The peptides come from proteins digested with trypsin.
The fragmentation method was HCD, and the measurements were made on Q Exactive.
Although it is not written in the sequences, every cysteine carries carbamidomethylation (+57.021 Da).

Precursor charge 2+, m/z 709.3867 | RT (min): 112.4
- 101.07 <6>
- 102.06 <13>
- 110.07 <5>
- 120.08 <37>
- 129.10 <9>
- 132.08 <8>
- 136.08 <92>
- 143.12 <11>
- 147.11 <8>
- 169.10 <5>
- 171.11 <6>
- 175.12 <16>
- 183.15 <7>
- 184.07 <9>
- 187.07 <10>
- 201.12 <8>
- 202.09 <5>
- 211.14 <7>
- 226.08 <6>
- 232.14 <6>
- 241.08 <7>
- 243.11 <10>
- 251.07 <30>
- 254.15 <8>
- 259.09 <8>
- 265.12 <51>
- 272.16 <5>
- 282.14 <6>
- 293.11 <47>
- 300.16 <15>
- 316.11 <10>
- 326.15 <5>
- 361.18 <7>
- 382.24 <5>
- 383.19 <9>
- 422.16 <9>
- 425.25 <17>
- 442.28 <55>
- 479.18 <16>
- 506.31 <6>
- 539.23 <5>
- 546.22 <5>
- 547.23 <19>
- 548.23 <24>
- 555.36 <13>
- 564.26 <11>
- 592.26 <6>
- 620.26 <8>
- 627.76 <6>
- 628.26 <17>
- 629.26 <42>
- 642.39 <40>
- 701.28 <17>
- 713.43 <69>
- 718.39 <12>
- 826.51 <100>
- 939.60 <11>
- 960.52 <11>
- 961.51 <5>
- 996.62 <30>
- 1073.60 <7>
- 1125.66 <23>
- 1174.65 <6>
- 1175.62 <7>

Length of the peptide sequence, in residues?
Peptide length = 13 residues.

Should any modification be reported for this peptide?
No, none.

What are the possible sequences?
YEEGILASIPLGR
Estimated confidence: 99%

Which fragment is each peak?
175.12	y1
232.14	y2
442.28	y4
555.36	y5
642.39	y6
713.43	y7
826.51	y8
939.60	y9
996.62	y10
1125.66	y11
293.11	b2
422.16	b3
479.18	b4
592.26	b5
425.25	y4-17
265.12	a2
564.26	a5
143.12	internal GI-28
171.11	internal GI
183.15	internal IP-28
187.07	internal EG
201.12	internal SI
211.14	internal IP
241.08	internal EE-18
254.15	internal LAS-18
259.09	internal EE
272.16	internal LAS
282.14	internal EGI-18
300.16	internal EGI
316.11	internal EEG
102.06	imm. E
136.08	imm. Y

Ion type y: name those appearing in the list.
y1, y2, y4, y5, y6, y7, y8, y9, y10 and y11.

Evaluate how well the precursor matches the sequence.
-1.7 ppm, based on a calculated m/z of 709.3879.